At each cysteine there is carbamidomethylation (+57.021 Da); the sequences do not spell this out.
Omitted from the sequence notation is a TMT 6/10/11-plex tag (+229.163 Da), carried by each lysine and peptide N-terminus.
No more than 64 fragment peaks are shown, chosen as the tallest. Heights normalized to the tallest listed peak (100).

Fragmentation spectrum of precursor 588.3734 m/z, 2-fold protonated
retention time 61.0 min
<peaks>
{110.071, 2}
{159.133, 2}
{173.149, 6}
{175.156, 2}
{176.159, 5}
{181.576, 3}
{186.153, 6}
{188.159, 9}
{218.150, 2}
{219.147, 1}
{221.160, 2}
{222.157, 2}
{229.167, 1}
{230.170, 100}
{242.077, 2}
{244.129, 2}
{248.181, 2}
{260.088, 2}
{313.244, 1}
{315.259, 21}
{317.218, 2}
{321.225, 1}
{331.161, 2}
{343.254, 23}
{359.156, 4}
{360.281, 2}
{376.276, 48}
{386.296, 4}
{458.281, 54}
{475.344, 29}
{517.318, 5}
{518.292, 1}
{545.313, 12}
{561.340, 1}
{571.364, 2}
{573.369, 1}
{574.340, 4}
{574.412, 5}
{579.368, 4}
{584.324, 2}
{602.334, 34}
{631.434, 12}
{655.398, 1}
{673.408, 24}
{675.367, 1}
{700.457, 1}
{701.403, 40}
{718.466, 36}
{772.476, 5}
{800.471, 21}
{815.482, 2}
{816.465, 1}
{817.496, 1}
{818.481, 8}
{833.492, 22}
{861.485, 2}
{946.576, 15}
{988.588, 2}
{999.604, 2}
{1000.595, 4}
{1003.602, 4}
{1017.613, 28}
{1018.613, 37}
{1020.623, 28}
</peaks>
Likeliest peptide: LDSGVVK
Certainty: confident, 99%
Elemental formula: C47[13C]8H96N10[15N]2O15
Matched intensity: 72%
Precursor neutral mass: 1174.732 Da
Order not shown by the fragments: none
Assigned peaks: intact tag 230.17; b2 458.28; y1 376.28; b5 701.40; y5 718.47; b4 602.33; y2 475.34; a5 673.41; b1 343.25; y6 833.49; a1 315.26; b6 800.47; y4 631.43; b3 545.31; a3 517.32; a6 772.48; y3 574.41; p-H2O 2+ 579.37; internal DSGV 359.16; a4 574.34; internal DSG-H2O 242.08; internal SGV 244.13; internal DSG 260.09; b4-H2O 584.32; y6-H2O 815.48; y5-H2O 700.46; y6-NH3 816.47

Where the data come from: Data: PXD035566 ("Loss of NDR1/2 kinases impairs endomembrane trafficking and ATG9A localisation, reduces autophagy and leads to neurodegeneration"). The origin of the sample is Mus musculus. Recorded for this sample: strain: C57BL/6J background; material: hippocampus; time: postnatal day 20; extract: total proteome (phospho-enrichment flow-through), high-pH reversed-phase fraction; tmt mix: 5 control and 5 Ndr1/2 double knockout hippocampi; fraction: high-pH fraction 4. The peptides come from proteins digested with trypsin. Instrument: Orbitrap Eclipse; fragmentation: HCD.